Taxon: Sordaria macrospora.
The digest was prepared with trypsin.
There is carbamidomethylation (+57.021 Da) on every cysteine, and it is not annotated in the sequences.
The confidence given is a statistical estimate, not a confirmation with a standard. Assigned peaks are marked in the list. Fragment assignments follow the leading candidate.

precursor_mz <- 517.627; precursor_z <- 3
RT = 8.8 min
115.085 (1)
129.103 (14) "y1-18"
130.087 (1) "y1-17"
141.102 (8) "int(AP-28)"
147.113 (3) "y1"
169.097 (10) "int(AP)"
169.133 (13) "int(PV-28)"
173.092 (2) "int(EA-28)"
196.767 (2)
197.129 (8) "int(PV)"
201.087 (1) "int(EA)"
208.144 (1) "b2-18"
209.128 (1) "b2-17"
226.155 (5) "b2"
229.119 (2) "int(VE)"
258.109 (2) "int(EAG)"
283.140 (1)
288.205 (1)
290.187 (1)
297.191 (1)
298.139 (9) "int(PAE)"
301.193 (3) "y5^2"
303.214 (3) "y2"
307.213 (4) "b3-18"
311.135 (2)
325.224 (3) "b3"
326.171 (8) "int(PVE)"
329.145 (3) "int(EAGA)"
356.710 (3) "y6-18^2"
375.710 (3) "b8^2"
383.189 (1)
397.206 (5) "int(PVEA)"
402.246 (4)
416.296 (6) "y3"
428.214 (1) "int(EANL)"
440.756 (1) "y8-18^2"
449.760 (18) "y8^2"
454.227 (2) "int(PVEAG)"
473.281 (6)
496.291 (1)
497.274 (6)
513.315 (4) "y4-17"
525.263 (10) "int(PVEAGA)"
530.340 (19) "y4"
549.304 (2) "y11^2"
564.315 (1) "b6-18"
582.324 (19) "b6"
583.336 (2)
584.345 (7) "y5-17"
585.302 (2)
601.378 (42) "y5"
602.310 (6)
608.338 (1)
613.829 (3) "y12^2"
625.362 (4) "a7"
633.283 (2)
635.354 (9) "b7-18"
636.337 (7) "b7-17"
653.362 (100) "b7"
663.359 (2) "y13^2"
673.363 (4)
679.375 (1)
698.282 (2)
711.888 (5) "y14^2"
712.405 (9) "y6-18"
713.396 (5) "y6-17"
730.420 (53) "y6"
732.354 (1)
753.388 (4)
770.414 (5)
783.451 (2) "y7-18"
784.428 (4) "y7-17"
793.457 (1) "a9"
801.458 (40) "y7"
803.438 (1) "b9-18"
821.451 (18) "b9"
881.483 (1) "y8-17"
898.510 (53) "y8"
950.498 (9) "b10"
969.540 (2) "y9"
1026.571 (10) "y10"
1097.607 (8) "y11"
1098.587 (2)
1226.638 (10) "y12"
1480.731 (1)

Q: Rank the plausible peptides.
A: KPVEAGAPAEANLRK
Assignment confidence: secure, 99%